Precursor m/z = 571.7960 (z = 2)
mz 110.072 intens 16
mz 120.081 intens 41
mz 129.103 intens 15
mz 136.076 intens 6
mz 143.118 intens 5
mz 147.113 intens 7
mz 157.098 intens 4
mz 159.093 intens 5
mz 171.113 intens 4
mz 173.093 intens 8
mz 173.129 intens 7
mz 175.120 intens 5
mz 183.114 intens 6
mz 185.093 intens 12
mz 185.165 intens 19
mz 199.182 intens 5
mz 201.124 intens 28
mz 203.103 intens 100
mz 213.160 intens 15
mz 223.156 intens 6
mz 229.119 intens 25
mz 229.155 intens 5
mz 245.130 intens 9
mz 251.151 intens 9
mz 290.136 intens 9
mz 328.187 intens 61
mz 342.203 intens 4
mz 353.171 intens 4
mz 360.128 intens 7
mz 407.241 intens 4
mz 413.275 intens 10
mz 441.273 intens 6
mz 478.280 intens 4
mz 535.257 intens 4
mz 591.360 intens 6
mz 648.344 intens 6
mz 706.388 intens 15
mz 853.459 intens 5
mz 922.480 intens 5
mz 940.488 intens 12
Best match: HIGVALDFSPS
Certainty: confident
Chemical formula: C52H79N13O16
Calculated monoisotopic mass: 1141.5768 Da
Share of listed intensity explained: 62%
Bond coverage: 7 of 10
Source protein: UspA domain-containing protein (AXG93_2619s1040, A0A176VP92)
Position in protein: 5-15
Measured neutral mass: 1141.577 Da
Order not shown by the fragments: H1-I2, G3-V4, P10-S11
Interpreted peaks:
mz 110.072 intens 16 <imm. H>
mz 120.081 intens 41 <imm. F>
mz 129.103 intens 15 <internal-GV-CO>
mz 136.076 intens 6 <none>
mz 143.118 intens 5 <internal-IG-CO>
mz 147.113 intens 7 <none>
mz 157.098 intens 4 <internal-GV>
mz 159.093 intens 5 <none>
mz 171.113 intens 4 <internal-IG>
mz 173.093 intens 8 <none>
mz 173.129 intens 7 <none>
mz 175.120 intens 5 <none>
mz 183.114 intens 6 <none>
mz 185.093 intens 12 <y2-H2O>
mz 185.165 intens 19 <none>
mz 199.182 intens 5 <none>
mz 201.124 intens 28 <internal-LD-CO>
mz 203.103 intens 100 <y2>
mz 213.160 intens 15 <none>
mz 223.156 intens 6 <a2>
mz 229.119 intens 25 <internal-LD>
mz 229.155 intens 5 <none>
mz 245.130 intens 9 <none>
mz 251.151 intens 9 <b2>
mz 290.136 intens 9 <y3>
mz 328.187 intens 61 <none>
mz 342.203 intens 4 <none>
mz 353.171 intens 4 <none>
mz 360.128 intens 7 <none>
mz 407.241 intens 4 <b4>
mz 413.275 intens 10 <none>
mz 441.273 intens 6 <none>
mz 478.280 intens 4 <b5>
mz 535.257 intens 4 <none>
mz 591.360 intens 6 <b6>
mz 648.344 intens 6 <none>
mz 706.388 intens 15 <b7>
mz 853.459 intens 5 <b8>
mz 922.480 intens 5 <b9-H2O>
mz 940.488 intens 12 <b9>

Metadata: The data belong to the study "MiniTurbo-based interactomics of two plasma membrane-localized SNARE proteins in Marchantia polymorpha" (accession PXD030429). The biological source of the sample is Marchantia polymorpha. Streptavidin or Myc-Trap pulldown, on-bead trypsin digestion, stage-tip desalting; nanoLC C18 (EASY-nLC) coupled to Q Exactive (Plus), DDA Top10/Top15 HCD. Digest: trypsin. Fragment spectra were generated by HCD and measured on Q Exactive.